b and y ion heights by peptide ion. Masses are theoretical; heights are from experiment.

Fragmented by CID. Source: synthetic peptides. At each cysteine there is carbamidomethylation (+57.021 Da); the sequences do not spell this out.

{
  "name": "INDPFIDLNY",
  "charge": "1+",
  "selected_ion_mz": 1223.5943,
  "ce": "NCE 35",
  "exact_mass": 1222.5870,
  "masses": [343.161,409.208,440.214,524.235,587.282,637.319,700.366,784.388,815.393,881.440,928.477,996.467,1042.520,1110.510],
  "heights": [1,1,1,2,15,6,61,1,44,55,100,17,75,1],
  "ann": ["b3","y3","b4","y4","b5","y5","b6","y6","b7","y7","b8","y8","b9","y9"]
}

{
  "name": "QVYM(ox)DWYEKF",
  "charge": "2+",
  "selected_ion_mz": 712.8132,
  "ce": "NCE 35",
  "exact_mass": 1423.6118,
  "masses": [228.134,294.181,391.198,423.224,444.200,517.718,538.233,586.287,599.250,630.274,653.260,772.366,839.339,887.393,1002.403,1034.429,1131.445,1197.492,1259.540,1296.561],
  "heights": [11,72,7,43,1,9,7,100,94,21,14,60,18,70,20,29,52,74,4,3],
  "ann": ["b2","y2","b3","y3","y6^2","y7^2","b4","y4","y8^2","b9^2","b5","y5","b6","y6","b7","y7","b8","y8","b9","y9"]
}

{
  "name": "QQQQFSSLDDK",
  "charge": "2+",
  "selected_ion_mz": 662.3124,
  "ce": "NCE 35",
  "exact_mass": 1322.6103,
  "masses": [257.124,262.140,289.145,377.167,385.183,406.195,470.225,490.251,513.242,534.254,577.283,598.283,664.315,747.342,811.383,834.374,939.442,947.458,1062.485,1067.500,1177.512,1195.559],
  "heights": [14,33,1,42,11,1,1,26,3,20,57,8,1,2,100,1,41,3,8,25,4,1],
  "ann": ["b2","y2","y5^2","y3","b3","y7^2","y8^2","y4","b4","y9^2","y5","y10^2","y6","b6","y7","b7","y8","b8","b9","y9","b10","y10"]
}

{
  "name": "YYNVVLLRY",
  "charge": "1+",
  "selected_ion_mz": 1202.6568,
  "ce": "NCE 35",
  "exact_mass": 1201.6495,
  "masses": [338.182,441.177,451.266,540.245,564.350,639.314,663.419,752.398,762.487,865.482,876.530,1021.583,1039.594],
  "heights": [1,5,1,7,2,5,2,6,3,3,2,22,100],
  "ann": ["y2","b3","y3","b4","y4","b5","y5","b6","y6","b7","y7","b8","y8"]
}

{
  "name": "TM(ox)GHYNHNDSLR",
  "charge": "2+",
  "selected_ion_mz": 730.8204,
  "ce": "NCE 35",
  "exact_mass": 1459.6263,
  "masses": [288.203,306.112,371.186,375.235,490.262,578.268,604.305,606.779,680.297,720.277,741.364,855.407,857.336,1018.470,1086.406,1155.529,1173.438,1212.550,1286.522],
  "heights": [5,9,8,64,14,46,100,92,45,40,33,48,25,96,41,13,4,34,5],
  "ann": ["y2","b3","y6^2","y3","y4","y9^2","y5","y10^2","y11^2","b6","y6","y7","b7","y8","b9","y9","b10","y10","b11"]
}

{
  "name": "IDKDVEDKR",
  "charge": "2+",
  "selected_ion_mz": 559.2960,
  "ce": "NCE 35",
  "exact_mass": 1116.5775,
  "masses": [175.119,229.118,274.145,303.214,381.193,408.193,418.241,445.241,472.240,502.754,547.283,571.309,646.352,700.351,761.379,815.378,889.474,943.473],
  "heights": [15,10,2,100,7,6,8,72,12,13,23,10,33,5,35,64,14,13],
  "ann": ["y1","b2","y4^2","y2","y6^2","b7^2","y3","y7^2","b4","y8^2","y4","b5","y5","b6","y6","b7","y7","b8"]
}

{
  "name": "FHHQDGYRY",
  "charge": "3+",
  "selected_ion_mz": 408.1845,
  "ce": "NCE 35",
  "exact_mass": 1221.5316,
  "masses": [143.071,169.595,182.081,211.600,251.126,275.630,279.637,285.135,333.143,337.151,338.182,361.654,401.180,422.194,443.186,469.709,501.246,521.236,538.239,550.252,558.267,665.279,673.294,722.300,801.353,885.364,938.411],
  "heights": [1,1,9,9,2,37,4,53,96,4,25,15,10,54,4,82,25,15,100,3,89,1,32,1,7,1,1],
  "ann": ["b2^2","y2^2","y1","b3^2","y3^2","b4^2","y4^2","b2","b5^2","y5^2","y2","b6^2","y6^2","b3","b7^2","y7^2","y3","b8^2","y8^2","b4","y4","b5","y5","b6","y6","b7","y7"]
}

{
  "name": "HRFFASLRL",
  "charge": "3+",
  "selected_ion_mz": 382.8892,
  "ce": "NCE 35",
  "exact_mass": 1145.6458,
  "masses": [244.663,280.182,353.716,373.690,401.287,427.250,430.232,441.236,488.319,505.301,559.356,588.304,659.341,706.425,746.373,853.493,859.457],
  "heights": [2,1,1,6,27,1,5,7,100,52,46,19,7,5,2,3,1],
  "ann": ["y4^2","y5^2","y6^2","b6^2","y3","y7^2","b7^2","b3","y4","y8^2","y5","b4","b5","y6","b6","y7","b7"]
}

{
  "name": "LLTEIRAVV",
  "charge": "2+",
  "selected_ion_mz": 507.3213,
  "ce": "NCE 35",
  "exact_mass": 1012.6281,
  "masses": [217.155,227.175,279.192,288.192,328.223,343.713,394.237,399.248,444.293,448.782,450.779,457.266,557.377,570.350,686.420,726.451,787.467,797.488,896.556,900.551],
  "heights": [2,15,1,1,4,1,9,6,6,100,1,11,10,3,6,4,49,9,17,1],
  "ann": ["y2","b2","y5^2","y3","b3","y6^2","y7^2","b7^2","y4","b8^2","y8^2","b4","y5","b5","y6","b6","y7","b7","b8","y8"]
}

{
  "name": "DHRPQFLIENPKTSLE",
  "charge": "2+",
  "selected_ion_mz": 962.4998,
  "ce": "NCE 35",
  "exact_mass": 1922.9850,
  "masses": [348.177,409.194,449.224,459.232,504.275,506.247,568.796,572.316,577.319,625.817,634.306,645.851,674.344,674.372,738.391,758.406,781.374,788.415,788.915,832.431,836.457,888.973,894.458,904.986,917.457,1007.542,1030.542,1136.585,1143.626,1250.628,1290.694,1347.680,1418.753,1475.775,1515.805,1576.823,1671.906,1776.939],
  "heights": [1,1,1,1,1,1,1,1,1,1,1,1,6,6,1,1,1,6,6,2,3,10,2,100,2,3,2,6,1,10,1,1,1,1,3,1,1,1],
  "ann": ["y3","b3","y4","y8^2","b8^2","b4","b9^2","y10^2","y5","b10^2","b5","y11^2","b11^2","y6","b12^2","y13^2","b6","y7","b13^2","b14^2","y14^2","b15^2","b7","y15^2","y8","b8","y9","b9","y10","b10","y11","b11","y12","b12","y13","b13","y14","b15"]
}

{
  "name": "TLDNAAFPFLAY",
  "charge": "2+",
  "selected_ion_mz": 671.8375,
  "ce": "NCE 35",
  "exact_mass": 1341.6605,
  "masses": [215.139,253.118,330.166,366.202,444.209,513.271,515.246,586.283,610.324,733.352,757.392,828.429,830.404,899.466,977.473,1013.509,1090.557,1128.536,1161.594],
  "heights": [1,11,1,2,1,1,6,37,100,42,73,9,1,1,5,1,21,1,18],
  "ann": ["b2","y2","b3","y3","b4","y4","b5","b6","y5","b7","y6","y7","b8","y8","b9","y9","b10","y10","b11"]
}

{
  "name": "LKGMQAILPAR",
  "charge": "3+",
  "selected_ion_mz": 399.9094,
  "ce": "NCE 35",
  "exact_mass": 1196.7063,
  "masses": [121.597,172.108,175.119,228.650,242.186,246.156,279.657,285.192,299.208,315.176,320.711,343.209,371.718,384.740,428.260,430.248,450.260,456.293,476.786,478.771,512.305,542.818,558.307,569.377,629.344,640.414,742.428,768.473,855.512,952.565],
  "heights": [1,8,3,13,9,3,3,9,1,11,3,100,65,5,53,1,1,78,3,4,2,10,4,13,16,5,18,1,3,1],
  "ann": ["b2^2","y3^2","y1","y4^2","b2","y2","b5^2","y5^2","b3","b6^2","y6^2","y3","b7^2","y7^2","b8^2","b4","y8^2","y4","b9^2","y9^2","b10^2","y10^2","b5","y5","b6","y6","b7","y7","b8","b9"]
}

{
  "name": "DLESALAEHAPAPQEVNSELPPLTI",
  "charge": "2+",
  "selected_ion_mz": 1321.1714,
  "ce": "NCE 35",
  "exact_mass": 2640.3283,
  "masses": [443.286,445.193,516.230,540.339,603.293,629.314,653.423,700.351,715.849,782.466,829.394,869.498,966.453,971.499,983.541,994.963,1007.018,1037.490,1051.505,1063.560,1082.609,1099.079,1100.032,1134.543,1142.595,1148.558,1205.580,1211.652,1263.658,1302.632,1339.710,1430.691,1436.763,1507.800,1559.734,1604.853,1658.802,1675.890,1772.845,1812.949,1859.877,1941.992,1988.920],
  "heights": [2,1,1,100,1,1,9,1,1,1,1,2,4,1,5,1,1,16,5,1,2,1,6,2,2,3,93,1,1,1,1,4,26,1,4,6,16,1,5,2,2,1,9],
  "ann": ["y4","b4","b5","y5","b12^2","b6","y6","b7","b14^2","y7","b8","y8","b9","y18^2","y9","b19^2","y19^2","b10","b20^2","y20^2","y10","y21^2","b21^2","b11","y22^2","b22^2","b12","y11","y24^2","b13","y12","b14","y13","y14","b15","y15","b16","y16","b17","y17","b18","y18","b19"]
}

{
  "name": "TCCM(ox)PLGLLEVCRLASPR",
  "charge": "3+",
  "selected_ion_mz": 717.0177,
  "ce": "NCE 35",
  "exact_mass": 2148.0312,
  "masses": [262.086,272.166,272.172,350.217,359.204,422.116,430.232,430.241,479.766,543.325,544.287,569.152,600.830,657.372,666.204,685.882,699.426,742.424,779.288,790.951,836.310,860.406,864.468,895.925,939.441,944.484,949.394,958.525,987.967,1024.499,1062.478,1087.568,1191.521,1200.652,1290.589,1450.620],
  "heights": [7,1,1,1,1,3,1,1,3,1,2,6,4,3,2,14,14,3,4,69,1,2,27,1,1,100,1,1,1,2,1,1,1,1,1,1],
  "ann": ["b2","y5^2","y2","y6^2","y3","b3","y7^2","y4","y8^2","y5","y9^2","b4","y10^2","y11^2","b5","y12^2","y6","y13^2","b6","y14^2","b7","b14^2","y15^2","b15^2","b16^2","y16^2","b8","y8","b17^2","y17^2","b9","y9","b10","y10","b11","b12"]
}